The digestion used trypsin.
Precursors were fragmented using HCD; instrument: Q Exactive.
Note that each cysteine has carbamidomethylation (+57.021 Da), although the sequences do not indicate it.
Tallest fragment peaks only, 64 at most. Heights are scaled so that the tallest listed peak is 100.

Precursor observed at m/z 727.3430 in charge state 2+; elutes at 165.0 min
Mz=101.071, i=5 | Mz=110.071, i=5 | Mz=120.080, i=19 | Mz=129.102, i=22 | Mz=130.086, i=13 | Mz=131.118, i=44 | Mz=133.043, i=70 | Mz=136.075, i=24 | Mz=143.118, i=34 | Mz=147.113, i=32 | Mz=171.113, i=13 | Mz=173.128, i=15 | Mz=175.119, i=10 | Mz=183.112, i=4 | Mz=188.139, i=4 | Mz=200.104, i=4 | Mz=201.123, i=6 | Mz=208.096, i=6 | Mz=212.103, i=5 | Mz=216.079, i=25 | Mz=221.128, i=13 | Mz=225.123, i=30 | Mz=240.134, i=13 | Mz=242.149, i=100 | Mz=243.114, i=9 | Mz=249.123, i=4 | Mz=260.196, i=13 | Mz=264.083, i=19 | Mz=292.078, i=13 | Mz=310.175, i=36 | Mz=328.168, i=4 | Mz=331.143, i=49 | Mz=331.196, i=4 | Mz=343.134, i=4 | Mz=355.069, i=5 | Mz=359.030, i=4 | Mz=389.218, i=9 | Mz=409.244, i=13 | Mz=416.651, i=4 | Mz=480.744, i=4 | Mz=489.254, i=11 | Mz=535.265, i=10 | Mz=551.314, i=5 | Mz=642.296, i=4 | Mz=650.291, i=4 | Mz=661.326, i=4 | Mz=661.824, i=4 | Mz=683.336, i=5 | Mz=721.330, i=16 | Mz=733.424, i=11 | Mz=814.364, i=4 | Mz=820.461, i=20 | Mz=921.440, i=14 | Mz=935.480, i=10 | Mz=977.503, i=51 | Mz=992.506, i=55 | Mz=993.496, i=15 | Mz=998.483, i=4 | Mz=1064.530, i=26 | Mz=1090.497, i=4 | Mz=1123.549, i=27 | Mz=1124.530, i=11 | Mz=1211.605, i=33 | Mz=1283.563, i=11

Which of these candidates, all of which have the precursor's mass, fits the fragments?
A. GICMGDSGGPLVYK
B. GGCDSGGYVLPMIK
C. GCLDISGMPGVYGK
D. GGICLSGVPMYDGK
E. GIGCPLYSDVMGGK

GICMGDSGGPLVYK, option A. Ion matches (b and y): 12 for A, 2 for B, 3 for C, 1 for D and 4 for E.

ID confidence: 99%
Fragment assignments: 147.113 [y1+ +K], 310.175 [y2+ +Y], 409.244 [y3+ +V], 733.424 [y7+], 820.461 [y8+ +S], 935.480 [y9+ +D], 992.506 [y10+ +G], 1123.549 [y11+ +M], 1283.563 [y12+ +C], 642.296 [y12++], 171.113 [b2+ +GI], 331.143 [b3+ +C], 129.102 [y1-H2O+], 130.086 [y1-NH3+], 143.118 [a2+], 212.103 [internal GGP], 133.043 [Imm-C(cam)], 136.075 [Imm-Y]
Likely also present: IQFSPNTNYQIK (2+), giving 242.149 [b2+], 260.196 [y2+], 389.218 [b3+], 551.314 [y4+], 977.503 [y8+], 1064.530 [y9+], 1211.605 [y10+]